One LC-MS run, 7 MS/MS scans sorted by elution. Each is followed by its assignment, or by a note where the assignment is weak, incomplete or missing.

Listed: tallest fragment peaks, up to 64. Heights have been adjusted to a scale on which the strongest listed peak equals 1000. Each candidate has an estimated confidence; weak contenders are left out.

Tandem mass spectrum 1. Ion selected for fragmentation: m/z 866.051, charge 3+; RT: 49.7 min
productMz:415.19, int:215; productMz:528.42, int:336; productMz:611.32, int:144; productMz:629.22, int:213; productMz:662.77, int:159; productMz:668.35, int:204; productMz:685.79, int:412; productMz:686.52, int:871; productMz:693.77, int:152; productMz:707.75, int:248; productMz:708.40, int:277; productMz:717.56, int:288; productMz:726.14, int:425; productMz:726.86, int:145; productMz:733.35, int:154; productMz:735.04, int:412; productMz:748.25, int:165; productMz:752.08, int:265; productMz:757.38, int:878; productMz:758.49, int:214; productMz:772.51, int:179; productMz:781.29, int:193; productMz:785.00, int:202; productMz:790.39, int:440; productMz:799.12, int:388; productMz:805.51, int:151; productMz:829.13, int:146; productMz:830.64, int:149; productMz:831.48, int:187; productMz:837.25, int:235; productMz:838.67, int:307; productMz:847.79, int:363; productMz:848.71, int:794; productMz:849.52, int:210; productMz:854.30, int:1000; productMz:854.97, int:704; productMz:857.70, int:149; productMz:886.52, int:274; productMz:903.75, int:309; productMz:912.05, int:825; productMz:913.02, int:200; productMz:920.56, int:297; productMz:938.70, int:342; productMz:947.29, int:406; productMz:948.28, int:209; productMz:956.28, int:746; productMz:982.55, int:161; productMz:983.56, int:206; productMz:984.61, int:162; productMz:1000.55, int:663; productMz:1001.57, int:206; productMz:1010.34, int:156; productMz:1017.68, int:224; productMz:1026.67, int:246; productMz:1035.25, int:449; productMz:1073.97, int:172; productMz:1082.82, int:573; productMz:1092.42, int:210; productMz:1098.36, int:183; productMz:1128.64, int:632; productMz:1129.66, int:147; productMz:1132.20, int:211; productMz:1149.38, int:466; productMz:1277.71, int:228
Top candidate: QVHNESQTSEDNVQNEAGTIDDR[+10.0083]
Est. probability: 0.90
Backbone bonds with an ion: 9 of 22
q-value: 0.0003
Fragment matches: 757.38 [y7]; 686.52 [y6]; 956.28 [b17^2+]; 1000.55 [y9]; 1128.64 [y10]; 1149.38 [b21^2+]; 1035.25 [b19^2+]; 735.04 [b13^2+]; 799.12 [b14^2+]; 528.42 [y4]; 920.56 [b16^2+]; 886.52 [y8]; 837.25 [y15^2+]; 415.19 [y3]; 758.49 [y7 M+1]; 983.56 [y9-NH3 or a9]; 1001.57 [y9 M+1]; 982.55 [y9-H2O]; 805.51 [b7-H2O]; 1129.66 [y10 M+1]

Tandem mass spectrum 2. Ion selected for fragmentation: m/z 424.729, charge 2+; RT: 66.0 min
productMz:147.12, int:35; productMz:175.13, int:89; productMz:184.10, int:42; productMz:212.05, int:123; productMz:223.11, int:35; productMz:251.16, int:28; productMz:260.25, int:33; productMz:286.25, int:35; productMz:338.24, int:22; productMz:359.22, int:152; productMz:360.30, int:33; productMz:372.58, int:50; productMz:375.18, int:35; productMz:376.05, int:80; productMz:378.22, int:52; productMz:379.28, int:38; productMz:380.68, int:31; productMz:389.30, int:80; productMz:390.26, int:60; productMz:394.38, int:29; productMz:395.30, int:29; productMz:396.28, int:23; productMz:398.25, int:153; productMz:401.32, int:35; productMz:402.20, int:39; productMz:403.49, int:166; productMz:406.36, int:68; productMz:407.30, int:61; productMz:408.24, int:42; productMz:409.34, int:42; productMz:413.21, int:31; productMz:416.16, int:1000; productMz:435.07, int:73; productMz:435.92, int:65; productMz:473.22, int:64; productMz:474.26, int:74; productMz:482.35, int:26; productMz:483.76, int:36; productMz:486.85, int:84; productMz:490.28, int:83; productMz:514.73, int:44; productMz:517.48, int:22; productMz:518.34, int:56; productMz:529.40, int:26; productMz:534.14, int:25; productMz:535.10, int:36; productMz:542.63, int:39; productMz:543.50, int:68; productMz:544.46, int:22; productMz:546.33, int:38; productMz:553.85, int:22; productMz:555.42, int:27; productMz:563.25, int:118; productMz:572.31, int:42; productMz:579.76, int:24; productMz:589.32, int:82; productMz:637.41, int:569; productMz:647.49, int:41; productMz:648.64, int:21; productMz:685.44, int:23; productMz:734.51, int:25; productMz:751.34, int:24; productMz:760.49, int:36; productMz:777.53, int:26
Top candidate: [+26.0157]-ANYDVLK
Est. probability: 0.75
Fragment matches: 416.16 [precursor-H2O^2+]; 637.41 [y5]; 359.22 [y3]; 212.05 [b2]; 490.28 [b4]; 589.32 [b5]; 474.26 [y4]; 473.22 [b4-NH3]; 184.10 [a2]; 572.31 [b5-NH3]; 147.12 [y1]; 375.18 [b3]; 360.30 [y3 M+1]; 260.25 [y2]; 751.34 [y6]

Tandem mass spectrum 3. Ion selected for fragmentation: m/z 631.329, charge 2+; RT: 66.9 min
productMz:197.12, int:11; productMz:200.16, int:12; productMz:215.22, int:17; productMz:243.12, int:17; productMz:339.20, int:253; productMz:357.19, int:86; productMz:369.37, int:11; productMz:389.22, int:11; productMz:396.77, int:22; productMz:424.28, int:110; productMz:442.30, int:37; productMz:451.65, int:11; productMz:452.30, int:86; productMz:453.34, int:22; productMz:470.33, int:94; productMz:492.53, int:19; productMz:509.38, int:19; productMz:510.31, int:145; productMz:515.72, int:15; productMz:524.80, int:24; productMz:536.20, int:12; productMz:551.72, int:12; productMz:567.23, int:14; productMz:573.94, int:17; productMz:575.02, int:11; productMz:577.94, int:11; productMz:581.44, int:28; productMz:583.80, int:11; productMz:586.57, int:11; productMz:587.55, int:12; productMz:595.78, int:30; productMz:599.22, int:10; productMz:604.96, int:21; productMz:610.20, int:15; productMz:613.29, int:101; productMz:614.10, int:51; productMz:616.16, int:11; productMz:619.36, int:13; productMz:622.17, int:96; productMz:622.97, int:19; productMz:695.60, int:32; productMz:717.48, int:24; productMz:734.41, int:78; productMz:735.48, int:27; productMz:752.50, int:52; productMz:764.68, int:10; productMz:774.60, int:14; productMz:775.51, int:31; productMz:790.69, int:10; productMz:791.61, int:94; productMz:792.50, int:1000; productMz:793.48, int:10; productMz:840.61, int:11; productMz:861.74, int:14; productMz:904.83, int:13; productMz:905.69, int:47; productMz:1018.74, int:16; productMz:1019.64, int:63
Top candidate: ELNLPNAPEEK[+8.0142]
Est. probability: 0.99
Backbone bonds with an ion: 5 of 10
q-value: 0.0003
Fragment matches: 792.50 [y7]; 339.20 [b3-H2O]; 510.31 [y4]; 622.17 [precursor-H2O^2+]; 470.33 [b4]; 452.30 [b4-H2O]; 357.19 [b3]; 734.41 [b7-H2O]; 1019.64 [y9]; 752.50 [b7]; 905.69 [y8]; 442.30 [a4]; 775.51 [y7-NH3]; 581.44 [y5]; 396.77 [y7^2+]; 793.48 [y7 M+1]

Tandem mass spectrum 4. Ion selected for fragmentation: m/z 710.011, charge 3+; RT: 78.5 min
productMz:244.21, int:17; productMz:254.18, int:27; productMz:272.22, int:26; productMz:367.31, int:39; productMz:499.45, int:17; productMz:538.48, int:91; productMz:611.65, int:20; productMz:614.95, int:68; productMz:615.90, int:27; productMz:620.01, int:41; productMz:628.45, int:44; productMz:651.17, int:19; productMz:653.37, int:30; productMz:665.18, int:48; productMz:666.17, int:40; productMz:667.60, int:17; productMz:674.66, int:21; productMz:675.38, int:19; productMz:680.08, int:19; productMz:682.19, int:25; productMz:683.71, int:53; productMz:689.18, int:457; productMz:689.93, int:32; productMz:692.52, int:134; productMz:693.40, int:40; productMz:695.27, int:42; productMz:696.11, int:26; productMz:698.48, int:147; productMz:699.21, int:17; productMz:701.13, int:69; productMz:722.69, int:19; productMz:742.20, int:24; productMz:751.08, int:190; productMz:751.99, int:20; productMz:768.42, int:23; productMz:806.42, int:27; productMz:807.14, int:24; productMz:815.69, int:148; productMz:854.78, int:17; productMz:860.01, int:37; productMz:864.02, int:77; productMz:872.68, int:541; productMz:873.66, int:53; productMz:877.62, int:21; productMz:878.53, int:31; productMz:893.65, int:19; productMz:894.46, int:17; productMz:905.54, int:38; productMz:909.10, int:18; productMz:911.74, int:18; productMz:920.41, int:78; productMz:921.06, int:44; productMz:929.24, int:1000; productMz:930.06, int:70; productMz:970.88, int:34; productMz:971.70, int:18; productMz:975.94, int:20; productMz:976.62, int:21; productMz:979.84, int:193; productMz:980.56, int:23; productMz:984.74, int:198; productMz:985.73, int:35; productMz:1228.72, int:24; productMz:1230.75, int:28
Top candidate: [+57.0215]-LTLNEGNTPLIHC[+57.0215]ENMSK
Est. probability: 0.70
Fragment matches: 929.24 [y16^2+]; 872.68 [y15^2+]; 979.84 [y17^2+]; 751.08 [y13^2+]; 815.69 [y14^2+]; 614.95 [y10^2+]; 628.45 [b5]; 367.31 [b3-H2O]; 905.54 [y7]; 254.18 [b2-H2O]; 272.22 [b2]; 1228.72 [y10]; 768.42 [y6]

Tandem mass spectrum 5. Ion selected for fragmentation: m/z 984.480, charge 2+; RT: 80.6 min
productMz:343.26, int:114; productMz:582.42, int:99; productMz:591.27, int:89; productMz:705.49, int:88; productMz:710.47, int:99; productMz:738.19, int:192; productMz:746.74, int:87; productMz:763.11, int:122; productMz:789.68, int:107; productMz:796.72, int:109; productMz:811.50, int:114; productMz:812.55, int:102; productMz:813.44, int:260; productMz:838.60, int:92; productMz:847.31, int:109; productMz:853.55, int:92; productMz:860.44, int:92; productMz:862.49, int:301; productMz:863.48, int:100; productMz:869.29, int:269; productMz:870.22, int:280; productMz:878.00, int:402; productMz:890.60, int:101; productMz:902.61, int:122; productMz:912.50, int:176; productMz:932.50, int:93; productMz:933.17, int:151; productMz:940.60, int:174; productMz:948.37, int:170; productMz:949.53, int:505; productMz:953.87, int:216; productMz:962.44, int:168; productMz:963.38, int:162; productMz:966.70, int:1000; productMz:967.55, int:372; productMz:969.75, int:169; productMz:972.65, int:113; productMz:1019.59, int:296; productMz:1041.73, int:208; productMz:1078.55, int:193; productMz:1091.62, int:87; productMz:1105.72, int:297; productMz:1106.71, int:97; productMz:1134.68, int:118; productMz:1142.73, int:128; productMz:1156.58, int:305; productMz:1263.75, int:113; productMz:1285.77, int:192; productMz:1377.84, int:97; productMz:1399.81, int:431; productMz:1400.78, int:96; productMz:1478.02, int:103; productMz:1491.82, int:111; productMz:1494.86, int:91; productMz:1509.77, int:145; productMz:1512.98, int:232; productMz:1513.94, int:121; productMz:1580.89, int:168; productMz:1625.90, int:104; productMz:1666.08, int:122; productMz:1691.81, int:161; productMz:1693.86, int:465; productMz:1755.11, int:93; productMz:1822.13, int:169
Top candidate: NVEILNEDETTQTALQK with a sodium ion in place of a proton (+21.982 Da); the site is not settled
Est. probability: 0.90
Fragment matches: 949.53 [b8]; 1693.86 [b15]; 1399.81 [y12]; 878.00 [y15^2+]; 1156.58 [y10]; 1019.59 [y9]; 813.44 [y14^2+]; 1512.98 [y13]; 1078.55 [b9]; 1285.77 [y11]; 1822.13 [b16]; 1580.89 [b14]; 1509.77 [b13]; 1513.94 [y13 M+1]; 343.26 [b3]; 1263.75 [b11-NH3]; 1491.82 [b13-H2O]; 789.68 [y7]; 1625.90 [y14]; 890.60 [y8]; 1400.78 [y12 M+1]; 1755.11 [y15]; 932.50 [b8-NH3]; 1494.86 [y13-H2O]

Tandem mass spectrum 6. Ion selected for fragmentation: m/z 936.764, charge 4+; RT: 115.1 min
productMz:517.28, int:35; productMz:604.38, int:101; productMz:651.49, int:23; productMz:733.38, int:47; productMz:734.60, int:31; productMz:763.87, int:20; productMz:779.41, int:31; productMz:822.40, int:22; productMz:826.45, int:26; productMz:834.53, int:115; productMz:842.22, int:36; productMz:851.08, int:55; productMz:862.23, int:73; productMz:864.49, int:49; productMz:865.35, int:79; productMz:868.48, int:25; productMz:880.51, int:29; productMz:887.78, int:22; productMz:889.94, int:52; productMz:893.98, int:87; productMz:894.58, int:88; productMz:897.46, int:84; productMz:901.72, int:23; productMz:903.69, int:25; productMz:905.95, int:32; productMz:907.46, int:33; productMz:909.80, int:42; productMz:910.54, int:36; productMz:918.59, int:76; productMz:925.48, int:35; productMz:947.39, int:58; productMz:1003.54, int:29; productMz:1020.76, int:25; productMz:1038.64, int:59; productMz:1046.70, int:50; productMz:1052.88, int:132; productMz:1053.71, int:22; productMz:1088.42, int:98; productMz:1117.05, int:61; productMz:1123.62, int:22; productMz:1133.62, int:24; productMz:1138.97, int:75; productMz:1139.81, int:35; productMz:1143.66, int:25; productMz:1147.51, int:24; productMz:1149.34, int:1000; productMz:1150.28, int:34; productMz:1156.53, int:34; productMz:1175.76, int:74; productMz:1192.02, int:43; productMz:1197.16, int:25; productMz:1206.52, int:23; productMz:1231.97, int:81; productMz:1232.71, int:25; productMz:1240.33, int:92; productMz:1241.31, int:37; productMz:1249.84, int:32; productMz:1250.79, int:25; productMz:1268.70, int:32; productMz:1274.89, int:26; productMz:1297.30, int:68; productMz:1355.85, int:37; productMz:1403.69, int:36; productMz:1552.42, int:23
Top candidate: AVKPPIIYGDVKWTAPLTVDETVYAQSLTDKPVK at M+1
Est. probability: 0.85
Backbone bonds with an ion: 6 of 33
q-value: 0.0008
Fragment matches: 1149.34 [y31^3+]; 1052.88 [y19^2+]; 1088.42 [y20^2+]; 897.46 [y24^3+ or y16^2+]; 1231.97 [y22^2+]; 925.48 [b17^2+]; 1249.84 [y11]; 1250.79 [y11 M+1]

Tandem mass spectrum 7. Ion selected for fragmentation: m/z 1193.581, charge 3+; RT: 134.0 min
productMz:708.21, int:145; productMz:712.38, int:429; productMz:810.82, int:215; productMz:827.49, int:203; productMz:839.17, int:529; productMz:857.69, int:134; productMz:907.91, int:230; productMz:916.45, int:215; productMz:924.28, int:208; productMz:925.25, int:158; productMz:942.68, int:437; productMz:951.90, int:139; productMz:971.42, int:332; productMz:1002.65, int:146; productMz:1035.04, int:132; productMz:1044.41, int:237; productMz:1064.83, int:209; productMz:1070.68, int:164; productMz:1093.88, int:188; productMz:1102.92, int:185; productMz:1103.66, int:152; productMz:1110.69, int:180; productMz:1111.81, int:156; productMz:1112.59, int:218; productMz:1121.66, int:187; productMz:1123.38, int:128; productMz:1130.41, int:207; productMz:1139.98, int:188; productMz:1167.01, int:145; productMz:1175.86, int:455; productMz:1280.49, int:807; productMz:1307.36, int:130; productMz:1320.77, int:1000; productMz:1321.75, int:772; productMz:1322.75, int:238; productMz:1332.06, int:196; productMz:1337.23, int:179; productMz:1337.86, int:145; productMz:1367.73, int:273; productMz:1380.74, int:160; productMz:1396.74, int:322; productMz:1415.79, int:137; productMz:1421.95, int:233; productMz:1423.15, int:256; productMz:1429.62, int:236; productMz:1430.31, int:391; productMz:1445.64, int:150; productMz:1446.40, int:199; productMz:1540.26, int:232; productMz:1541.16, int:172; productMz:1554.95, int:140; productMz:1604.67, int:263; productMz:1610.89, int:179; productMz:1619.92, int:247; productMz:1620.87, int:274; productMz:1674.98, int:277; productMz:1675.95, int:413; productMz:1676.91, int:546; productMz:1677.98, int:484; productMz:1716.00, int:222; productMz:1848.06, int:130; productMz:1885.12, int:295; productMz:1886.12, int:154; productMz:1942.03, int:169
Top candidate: QTAAQFGDFHVMVNN[+0.9840]AGLGPTTPIDTITEEQFK
Est. probability: 0.35
Lower-ranked matches: QTAAQFGDFHVMVN[+0.9840]NAGLGPTTPIDTITEEQFK [0.30]; QTAAQFGDFHVMVNNAGLGPTTPIDTITEEQFK at M+1 [0.10]
Fragment matches for the leading candidate: 1320.77 [y11]; 1321.75 [y11 M+1]; 1676.91 [y15]; 839.17 [y15^2+]; 1677.98 [y15 M+1]; 1620.87 [y14 M+1]; 1604.67 [y29^2+]; 1619.92 [y14]; 1421.95 [y12]; 1540.26 [y28^2+]; 924.28 [y17^2+]; 1130.41 [b22^2+]; 1093.88 [y30^3+]; 1110.69 [y9]; 1380.74 [y25^2+]; 1111.81 [y9 M+1]; 1103.66 [b10]; 951.90 [b18^2+]; 1415.79 [b13-NH3]; 1307.36 [y24^2+]

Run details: Species sampled: Staphylococcus aureus subsp. aureus str. Newman. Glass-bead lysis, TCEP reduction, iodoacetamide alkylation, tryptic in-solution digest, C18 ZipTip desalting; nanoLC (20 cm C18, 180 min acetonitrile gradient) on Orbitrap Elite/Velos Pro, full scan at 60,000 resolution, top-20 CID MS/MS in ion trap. The proteins were cleaved with trypsin. Dissociation method: CID. Fragment tolerance: 0.5 m/z.